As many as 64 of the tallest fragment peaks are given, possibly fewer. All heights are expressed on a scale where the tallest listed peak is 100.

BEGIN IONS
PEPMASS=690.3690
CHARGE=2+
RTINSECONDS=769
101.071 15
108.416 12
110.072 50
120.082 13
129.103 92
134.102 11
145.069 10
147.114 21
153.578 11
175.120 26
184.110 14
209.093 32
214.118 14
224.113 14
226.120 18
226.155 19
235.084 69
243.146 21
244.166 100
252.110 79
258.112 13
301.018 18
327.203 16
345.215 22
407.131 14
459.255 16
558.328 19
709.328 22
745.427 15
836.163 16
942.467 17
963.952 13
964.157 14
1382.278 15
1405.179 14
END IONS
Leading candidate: NHGDTALIVNTPK (confident, 99%)
PTMs: none
Chemical formula: C59H98N18O20
Monoisotopic mass: 1378.7205 Da
Error: +2.2 ppm
Intensity explained: 64%
Bond coverage: 7 of 12
Precursor neutral mass: 1378.723 Da
Cleavage: one end was not made by the enzyme
Explained peaks: 244.166 -> y2, 129.103 -> y1-H2O, 252.110 -> b2, 235.084 -> b2-NH3, 110.072 -> H immonium, 709.328 -> b7, 345.215 -> y3, 147.114 -> y1, 558.328 -> y5, 226.155 -> y2-H2O, 459.255 -> y4, 327.203 -> y3-H2O, 224.113 -> a2, 407.131 -> b4-NH3, 214.118 -> VN internal

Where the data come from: The sample was obtained from Nitrospira moscoviensis. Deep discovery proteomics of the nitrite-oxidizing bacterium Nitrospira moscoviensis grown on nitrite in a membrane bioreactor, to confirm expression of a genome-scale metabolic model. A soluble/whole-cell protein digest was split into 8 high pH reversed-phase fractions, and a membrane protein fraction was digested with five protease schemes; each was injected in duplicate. Digestion protease: trypsin. The mass spectrometer used for acquisition was Q Exactive.